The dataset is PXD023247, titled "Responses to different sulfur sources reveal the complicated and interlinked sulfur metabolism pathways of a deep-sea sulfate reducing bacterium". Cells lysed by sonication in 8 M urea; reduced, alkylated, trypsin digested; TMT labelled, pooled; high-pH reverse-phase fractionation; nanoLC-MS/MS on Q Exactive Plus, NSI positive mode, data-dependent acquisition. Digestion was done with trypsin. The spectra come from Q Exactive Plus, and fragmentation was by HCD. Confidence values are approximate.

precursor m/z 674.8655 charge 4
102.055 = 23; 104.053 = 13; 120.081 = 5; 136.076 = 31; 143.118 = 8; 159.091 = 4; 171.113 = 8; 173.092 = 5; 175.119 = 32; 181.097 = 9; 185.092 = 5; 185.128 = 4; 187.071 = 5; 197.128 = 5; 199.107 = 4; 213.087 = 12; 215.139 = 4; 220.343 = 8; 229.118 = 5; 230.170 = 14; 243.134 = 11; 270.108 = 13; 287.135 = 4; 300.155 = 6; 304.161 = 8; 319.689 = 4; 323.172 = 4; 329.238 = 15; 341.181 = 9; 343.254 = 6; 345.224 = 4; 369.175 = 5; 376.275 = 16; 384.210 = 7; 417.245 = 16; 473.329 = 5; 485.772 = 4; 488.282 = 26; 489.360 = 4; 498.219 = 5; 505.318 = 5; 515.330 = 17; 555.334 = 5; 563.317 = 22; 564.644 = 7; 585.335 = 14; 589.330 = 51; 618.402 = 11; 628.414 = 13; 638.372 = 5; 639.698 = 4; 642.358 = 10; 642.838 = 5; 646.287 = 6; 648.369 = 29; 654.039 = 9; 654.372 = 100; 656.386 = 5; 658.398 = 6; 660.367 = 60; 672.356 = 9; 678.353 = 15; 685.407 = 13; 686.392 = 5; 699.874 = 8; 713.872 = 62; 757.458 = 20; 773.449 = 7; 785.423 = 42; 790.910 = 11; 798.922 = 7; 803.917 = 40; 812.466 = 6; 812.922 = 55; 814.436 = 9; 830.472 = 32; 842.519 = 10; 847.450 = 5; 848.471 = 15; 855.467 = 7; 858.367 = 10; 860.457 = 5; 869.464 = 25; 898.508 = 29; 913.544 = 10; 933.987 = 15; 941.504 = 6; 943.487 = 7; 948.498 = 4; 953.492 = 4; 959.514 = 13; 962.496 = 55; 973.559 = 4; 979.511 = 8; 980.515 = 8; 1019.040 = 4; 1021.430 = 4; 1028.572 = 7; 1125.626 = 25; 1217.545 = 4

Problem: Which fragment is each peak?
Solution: 713.872 b11²⁺, 660.367 y6, 812.922 b13²⁺, 962.496 b16²⁺, 589.330 y5, 803.917 b13-H2O²⁺, 830.472 y8, 175.119 y1, 488.282 y4, 869.464 b14²⁺, 102.055 imm(E), 417.245 y3, 933.987 b15²⁺, 678.353 b10²⁺, 230.170 intact tag, 959.514 y9, 243.134 internal-LE, 642.358 y6-H2O, 341.181 internal-AAPT, 181.097 internal-PT-H2O, 304.161 y2, 171.113 internal-GL, 143.118 internal-GL-CO, 773.449 y7, 343.254 b1, 812.466 y8-H2O, 658.398 b4, 941.504 y9-H2O, 300.155 internal-LEG, 860.457 b14-H2O²⁺, 173.092 internal-AT, 229.118 internal-LD, 369.175 internal-PEAA, 642.838 b9²⁺, 187.071 internal-EG, 197.128 internal-TL-H2O, 1019.040 b17²⁺, 215.139 internal-TL, 953.492 b16-H2O²⁺, 287.135 y2-NH3, 199.107 internal-PT, 185.128 internal-LA

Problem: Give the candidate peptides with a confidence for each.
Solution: {"[TMT6plex]-ISLDEDRPEAAPTLEGLATALER": 0.99}
Likely interfering peptide: [TMT6plex]-VPETELPDGVEIGAVLR, 3+, precursor 675.05. Ions: 515.330 y5, 555.334 b3, 628.414 y6, 656.386 b4, 757.458 y7, 785.423 b5, 898.508 b6, 913.544 y9, 1028.572 y10, 1125.626 y11